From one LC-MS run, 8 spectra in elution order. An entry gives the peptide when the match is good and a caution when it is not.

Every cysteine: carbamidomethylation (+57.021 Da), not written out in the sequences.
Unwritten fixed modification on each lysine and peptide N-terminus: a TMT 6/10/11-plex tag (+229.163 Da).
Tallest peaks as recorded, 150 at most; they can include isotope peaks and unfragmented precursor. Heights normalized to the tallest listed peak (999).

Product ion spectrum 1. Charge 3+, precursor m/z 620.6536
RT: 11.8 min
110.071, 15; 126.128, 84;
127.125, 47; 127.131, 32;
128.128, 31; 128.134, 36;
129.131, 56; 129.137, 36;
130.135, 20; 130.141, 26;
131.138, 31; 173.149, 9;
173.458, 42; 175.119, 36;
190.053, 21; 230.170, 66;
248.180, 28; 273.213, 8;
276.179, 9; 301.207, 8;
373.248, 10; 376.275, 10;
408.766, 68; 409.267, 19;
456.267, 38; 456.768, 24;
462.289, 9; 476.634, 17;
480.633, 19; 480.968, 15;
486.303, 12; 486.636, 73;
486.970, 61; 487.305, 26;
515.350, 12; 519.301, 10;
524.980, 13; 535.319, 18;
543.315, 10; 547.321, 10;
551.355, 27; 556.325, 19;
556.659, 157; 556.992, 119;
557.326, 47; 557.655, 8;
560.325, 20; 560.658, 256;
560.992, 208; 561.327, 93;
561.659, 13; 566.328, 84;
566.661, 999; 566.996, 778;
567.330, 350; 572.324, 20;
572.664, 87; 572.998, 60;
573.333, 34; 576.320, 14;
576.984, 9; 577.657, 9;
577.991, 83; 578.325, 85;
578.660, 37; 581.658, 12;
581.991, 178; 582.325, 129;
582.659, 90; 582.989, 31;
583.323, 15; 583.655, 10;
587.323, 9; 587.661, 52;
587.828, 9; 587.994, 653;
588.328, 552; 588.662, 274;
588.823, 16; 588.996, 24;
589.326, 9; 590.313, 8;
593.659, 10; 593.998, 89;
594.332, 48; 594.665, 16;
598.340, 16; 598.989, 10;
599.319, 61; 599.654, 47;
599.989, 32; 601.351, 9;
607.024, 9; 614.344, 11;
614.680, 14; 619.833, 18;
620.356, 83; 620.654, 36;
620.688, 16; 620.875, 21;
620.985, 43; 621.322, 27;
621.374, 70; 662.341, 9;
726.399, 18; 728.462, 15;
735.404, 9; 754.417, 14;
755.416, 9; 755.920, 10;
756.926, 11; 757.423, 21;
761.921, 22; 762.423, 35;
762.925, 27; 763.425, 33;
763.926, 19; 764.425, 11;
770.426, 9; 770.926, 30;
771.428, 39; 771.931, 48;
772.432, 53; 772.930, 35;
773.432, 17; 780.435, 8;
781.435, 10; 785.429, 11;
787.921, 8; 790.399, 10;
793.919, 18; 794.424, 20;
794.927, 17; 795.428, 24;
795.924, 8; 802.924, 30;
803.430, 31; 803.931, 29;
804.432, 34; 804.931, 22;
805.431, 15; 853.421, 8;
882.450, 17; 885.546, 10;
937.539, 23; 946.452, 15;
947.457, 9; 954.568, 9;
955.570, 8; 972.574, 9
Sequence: unidentified

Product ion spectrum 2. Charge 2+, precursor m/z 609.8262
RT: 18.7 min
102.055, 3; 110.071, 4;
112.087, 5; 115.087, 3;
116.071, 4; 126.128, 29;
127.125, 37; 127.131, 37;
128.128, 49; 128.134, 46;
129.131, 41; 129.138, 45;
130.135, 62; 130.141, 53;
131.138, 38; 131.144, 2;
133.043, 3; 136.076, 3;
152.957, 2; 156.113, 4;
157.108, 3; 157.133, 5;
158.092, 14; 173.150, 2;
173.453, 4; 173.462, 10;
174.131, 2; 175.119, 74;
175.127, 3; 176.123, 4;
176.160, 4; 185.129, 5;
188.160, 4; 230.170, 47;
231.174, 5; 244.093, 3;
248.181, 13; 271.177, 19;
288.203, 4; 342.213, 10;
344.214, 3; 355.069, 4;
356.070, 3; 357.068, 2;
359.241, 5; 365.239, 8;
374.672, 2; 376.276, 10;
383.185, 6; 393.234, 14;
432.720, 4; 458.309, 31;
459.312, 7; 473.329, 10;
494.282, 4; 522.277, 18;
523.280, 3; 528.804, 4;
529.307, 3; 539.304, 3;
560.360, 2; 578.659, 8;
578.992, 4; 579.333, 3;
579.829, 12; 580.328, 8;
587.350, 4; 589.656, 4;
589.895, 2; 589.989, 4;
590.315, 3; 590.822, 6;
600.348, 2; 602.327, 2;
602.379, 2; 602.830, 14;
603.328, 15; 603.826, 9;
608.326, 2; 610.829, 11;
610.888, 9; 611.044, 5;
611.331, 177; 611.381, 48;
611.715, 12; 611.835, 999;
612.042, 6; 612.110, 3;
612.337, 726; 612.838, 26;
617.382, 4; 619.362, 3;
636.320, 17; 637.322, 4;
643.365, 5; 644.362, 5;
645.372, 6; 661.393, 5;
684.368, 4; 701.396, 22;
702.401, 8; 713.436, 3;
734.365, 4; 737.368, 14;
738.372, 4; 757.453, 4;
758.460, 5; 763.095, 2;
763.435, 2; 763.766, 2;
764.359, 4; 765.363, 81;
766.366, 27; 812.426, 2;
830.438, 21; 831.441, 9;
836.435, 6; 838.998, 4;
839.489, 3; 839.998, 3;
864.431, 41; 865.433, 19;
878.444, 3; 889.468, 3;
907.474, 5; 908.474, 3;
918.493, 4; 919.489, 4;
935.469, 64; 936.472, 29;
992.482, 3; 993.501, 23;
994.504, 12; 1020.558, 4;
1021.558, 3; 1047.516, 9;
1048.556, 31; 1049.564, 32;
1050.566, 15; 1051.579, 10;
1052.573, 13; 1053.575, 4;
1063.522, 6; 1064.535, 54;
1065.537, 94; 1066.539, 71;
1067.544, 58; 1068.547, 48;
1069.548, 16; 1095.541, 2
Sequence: unknown

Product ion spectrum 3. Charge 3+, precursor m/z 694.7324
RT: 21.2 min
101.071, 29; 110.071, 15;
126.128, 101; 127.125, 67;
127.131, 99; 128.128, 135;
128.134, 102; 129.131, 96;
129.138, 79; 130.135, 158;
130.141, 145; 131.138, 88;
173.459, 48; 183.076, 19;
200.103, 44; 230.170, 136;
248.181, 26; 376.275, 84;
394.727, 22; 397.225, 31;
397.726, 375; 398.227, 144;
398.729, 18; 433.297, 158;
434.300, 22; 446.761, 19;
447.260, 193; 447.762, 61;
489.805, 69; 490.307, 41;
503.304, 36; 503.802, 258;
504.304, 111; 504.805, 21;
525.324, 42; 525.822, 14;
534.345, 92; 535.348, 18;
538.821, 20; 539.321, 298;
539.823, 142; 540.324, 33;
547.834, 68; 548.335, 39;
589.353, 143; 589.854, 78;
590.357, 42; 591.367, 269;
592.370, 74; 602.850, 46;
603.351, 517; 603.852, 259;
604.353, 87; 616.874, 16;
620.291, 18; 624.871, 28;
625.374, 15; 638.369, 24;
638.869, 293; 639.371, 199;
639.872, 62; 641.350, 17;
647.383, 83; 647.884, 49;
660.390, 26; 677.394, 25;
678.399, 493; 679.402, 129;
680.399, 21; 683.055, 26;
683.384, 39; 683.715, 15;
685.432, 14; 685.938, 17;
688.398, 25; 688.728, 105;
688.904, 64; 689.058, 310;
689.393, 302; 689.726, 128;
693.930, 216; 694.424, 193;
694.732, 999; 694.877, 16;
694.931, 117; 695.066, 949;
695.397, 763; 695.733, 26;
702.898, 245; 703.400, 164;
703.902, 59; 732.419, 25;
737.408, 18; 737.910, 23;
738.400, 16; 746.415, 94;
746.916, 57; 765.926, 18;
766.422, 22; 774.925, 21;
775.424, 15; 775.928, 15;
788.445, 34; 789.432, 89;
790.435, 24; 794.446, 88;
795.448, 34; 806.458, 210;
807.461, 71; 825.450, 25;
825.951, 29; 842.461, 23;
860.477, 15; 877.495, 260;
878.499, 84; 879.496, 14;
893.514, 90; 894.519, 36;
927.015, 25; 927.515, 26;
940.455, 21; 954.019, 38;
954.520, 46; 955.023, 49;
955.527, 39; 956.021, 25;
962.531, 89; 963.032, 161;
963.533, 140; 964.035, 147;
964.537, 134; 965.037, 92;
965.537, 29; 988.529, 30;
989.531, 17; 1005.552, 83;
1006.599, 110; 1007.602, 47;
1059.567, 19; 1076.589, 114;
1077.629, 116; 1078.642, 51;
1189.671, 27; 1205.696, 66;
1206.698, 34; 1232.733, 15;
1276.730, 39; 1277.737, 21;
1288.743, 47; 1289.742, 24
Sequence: not identified

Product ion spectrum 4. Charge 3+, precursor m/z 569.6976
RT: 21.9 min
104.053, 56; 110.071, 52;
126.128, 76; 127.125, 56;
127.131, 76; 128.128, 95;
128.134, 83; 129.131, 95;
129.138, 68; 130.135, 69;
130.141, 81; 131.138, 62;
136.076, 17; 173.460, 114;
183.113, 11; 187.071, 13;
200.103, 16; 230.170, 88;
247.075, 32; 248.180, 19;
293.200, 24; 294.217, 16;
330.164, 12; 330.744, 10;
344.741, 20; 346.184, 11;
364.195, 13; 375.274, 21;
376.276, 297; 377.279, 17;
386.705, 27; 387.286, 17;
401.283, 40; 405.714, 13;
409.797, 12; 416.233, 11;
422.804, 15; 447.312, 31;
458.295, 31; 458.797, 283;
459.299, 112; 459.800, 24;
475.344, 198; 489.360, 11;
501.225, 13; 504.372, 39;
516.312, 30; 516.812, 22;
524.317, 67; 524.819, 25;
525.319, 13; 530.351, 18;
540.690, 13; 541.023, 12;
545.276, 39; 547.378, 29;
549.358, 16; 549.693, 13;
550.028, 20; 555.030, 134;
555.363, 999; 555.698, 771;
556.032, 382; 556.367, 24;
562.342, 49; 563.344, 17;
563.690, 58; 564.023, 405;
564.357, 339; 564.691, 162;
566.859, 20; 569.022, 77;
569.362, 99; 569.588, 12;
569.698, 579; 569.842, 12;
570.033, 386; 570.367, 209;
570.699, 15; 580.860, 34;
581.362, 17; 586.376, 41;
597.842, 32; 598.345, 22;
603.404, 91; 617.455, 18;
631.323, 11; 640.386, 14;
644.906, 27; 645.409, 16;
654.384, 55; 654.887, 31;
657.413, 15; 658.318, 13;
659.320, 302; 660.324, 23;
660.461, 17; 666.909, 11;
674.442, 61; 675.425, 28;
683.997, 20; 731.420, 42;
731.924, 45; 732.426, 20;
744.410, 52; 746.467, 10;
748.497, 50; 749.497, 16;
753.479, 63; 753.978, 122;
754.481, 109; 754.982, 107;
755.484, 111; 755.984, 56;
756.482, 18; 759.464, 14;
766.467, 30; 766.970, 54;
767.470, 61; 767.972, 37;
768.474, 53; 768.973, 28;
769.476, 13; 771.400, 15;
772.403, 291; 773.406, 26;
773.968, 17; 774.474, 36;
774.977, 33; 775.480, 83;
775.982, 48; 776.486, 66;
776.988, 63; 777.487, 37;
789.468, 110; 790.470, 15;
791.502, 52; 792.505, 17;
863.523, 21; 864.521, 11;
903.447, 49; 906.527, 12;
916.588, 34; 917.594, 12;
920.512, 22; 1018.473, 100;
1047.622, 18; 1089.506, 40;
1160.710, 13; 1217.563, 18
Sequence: no confident match

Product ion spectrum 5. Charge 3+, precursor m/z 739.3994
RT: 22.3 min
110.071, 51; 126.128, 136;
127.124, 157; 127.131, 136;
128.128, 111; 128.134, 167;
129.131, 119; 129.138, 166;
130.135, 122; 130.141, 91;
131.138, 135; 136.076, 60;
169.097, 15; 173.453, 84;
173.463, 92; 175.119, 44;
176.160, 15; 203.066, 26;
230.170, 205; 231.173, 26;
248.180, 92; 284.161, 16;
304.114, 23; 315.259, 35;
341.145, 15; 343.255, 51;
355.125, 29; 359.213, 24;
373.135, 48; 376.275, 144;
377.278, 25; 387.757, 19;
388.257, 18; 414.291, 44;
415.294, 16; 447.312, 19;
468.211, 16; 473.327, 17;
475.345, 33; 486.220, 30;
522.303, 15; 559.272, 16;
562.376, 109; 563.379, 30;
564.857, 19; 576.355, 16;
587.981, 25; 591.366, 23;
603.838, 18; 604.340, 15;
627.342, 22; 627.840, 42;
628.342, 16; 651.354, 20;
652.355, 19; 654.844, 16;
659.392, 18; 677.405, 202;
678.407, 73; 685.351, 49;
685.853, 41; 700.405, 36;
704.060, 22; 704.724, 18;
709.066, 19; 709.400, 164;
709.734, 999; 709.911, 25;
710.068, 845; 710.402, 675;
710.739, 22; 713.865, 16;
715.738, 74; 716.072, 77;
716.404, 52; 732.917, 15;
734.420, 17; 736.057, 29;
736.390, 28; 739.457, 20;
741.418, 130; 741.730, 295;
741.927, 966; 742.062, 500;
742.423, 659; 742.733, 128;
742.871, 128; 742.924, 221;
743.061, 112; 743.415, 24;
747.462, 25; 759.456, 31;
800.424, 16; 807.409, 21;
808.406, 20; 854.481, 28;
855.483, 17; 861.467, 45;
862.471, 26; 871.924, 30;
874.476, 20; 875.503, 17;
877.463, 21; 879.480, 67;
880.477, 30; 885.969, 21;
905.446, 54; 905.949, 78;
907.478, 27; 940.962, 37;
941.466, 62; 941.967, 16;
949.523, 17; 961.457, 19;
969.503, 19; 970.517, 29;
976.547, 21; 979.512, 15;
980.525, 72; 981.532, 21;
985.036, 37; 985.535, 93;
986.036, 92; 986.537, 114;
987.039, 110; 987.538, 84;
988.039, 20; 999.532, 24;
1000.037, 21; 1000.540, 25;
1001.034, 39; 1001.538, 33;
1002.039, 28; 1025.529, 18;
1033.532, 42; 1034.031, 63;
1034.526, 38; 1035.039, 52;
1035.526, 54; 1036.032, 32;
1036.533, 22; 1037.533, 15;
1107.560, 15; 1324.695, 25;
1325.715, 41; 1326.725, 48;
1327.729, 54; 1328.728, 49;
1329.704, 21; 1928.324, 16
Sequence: none found

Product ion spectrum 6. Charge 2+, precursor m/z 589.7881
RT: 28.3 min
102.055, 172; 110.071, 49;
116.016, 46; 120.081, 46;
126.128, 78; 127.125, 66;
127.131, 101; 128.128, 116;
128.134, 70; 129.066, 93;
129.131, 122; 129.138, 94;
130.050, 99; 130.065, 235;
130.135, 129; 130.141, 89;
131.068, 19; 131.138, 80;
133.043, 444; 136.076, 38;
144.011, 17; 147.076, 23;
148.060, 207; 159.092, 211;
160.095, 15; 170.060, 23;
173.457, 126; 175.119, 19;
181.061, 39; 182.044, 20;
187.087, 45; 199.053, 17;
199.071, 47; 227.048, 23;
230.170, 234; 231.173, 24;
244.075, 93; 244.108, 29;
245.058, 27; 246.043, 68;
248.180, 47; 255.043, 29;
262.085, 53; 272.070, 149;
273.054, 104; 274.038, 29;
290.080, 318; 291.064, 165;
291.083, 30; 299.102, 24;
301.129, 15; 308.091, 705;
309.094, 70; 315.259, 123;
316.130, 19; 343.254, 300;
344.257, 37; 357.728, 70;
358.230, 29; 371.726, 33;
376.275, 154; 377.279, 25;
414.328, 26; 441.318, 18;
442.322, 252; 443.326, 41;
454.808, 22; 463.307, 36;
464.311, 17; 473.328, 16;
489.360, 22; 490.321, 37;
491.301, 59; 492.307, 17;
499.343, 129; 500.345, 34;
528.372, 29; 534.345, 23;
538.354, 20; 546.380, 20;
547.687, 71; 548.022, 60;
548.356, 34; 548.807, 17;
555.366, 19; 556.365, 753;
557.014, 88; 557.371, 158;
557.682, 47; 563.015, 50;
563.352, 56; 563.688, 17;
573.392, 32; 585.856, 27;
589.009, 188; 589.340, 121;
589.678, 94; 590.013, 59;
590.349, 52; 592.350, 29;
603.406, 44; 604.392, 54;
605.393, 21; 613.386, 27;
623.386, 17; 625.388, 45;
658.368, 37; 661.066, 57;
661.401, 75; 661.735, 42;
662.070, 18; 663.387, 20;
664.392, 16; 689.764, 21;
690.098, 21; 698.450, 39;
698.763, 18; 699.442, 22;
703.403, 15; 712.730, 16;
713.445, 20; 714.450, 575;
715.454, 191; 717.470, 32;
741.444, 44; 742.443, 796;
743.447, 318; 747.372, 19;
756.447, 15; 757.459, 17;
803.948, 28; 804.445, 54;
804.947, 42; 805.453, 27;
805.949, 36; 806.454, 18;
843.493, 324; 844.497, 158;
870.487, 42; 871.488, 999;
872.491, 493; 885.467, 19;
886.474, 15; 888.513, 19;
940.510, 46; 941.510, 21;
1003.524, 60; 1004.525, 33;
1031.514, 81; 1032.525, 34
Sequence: unassigned

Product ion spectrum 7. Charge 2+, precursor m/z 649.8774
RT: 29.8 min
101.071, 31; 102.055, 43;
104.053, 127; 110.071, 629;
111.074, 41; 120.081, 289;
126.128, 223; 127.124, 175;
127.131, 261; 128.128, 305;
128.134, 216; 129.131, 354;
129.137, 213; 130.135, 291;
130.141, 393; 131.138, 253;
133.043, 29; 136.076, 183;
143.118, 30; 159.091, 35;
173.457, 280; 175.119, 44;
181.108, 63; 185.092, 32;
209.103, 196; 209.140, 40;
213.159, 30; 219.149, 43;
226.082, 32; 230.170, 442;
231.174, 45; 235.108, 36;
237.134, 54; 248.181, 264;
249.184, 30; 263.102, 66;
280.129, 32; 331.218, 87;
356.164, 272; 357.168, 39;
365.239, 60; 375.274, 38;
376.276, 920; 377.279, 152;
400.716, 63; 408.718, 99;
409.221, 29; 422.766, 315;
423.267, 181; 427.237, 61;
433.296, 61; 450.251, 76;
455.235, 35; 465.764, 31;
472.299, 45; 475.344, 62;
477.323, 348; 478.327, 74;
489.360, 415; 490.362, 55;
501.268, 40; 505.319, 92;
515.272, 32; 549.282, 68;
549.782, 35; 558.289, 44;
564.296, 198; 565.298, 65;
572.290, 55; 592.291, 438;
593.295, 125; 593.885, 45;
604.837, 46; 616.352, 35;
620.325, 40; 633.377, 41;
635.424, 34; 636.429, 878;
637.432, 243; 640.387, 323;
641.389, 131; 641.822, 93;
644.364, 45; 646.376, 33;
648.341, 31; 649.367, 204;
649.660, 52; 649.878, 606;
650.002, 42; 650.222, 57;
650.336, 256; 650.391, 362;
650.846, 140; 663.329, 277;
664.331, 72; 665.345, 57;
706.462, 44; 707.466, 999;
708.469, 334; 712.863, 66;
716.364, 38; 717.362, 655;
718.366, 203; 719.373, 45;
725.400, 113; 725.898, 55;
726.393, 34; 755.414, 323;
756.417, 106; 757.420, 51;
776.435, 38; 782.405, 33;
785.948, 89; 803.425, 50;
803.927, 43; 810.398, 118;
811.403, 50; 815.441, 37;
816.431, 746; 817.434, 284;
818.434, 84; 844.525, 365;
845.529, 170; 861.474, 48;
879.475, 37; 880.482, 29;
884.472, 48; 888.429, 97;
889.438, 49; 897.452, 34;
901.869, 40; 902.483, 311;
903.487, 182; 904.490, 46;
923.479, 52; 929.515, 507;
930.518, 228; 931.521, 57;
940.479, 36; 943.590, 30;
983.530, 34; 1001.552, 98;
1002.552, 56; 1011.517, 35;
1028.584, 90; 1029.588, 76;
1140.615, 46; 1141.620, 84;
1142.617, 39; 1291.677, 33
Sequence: no peptide assigned

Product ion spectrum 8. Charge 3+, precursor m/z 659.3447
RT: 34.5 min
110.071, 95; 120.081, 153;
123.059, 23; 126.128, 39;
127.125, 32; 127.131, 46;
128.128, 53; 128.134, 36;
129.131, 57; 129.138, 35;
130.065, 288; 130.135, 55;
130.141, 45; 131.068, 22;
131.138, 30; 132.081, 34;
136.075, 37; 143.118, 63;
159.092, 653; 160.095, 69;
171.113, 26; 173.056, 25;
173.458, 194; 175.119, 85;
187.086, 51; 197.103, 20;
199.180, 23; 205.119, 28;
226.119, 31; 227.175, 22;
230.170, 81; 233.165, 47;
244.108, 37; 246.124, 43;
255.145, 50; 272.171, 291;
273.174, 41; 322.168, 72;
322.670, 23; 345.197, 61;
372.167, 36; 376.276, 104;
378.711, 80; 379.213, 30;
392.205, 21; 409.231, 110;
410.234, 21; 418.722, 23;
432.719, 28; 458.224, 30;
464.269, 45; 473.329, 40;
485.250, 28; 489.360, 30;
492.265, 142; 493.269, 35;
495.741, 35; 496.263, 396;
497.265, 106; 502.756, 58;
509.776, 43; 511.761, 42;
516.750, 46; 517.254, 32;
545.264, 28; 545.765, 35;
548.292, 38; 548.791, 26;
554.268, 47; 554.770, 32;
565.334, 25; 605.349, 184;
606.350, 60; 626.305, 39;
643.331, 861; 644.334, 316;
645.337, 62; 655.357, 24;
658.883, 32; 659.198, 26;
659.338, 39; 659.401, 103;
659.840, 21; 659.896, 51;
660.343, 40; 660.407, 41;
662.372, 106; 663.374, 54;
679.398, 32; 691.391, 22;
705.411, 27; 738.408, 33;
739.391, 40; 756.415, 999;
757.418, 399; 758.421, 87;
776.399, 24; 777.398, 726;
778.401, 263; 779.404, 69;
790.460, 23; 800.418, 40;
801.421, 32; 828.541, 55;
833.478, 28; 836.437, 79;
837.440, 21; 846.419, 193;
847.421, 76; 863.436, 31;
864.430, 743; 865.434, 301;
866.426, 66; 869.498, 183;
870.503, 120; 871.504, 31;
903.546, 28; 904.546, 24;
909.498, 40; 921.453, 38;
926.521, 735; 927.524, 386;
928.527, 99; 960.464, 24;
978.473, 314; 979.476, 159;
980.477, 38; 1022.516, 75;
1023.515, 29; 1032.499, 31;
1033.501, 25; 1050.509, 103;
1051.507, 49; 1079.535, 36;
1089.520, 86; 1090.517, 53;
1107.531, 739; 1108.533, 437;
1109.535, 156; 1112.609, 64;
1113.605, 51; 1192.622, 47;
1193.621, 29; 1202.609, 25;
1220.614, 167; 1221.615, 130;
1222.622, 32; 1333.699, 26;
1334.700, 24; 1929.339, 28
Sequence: unidentified

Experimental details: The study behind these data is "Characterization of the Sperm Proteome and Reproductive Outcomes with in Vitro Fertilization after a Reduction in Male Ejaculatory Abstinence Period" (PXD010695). The sample analysed here came from Homo sapiens. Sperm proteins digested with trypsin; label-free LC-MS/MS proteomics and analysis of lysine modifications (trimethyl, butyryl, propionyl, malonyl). Sample details: material: sperm from semen; clinical group: normal. Proteolysis: trypsin. Data were collected with HCD fragmentation on Orbitrap Fusion.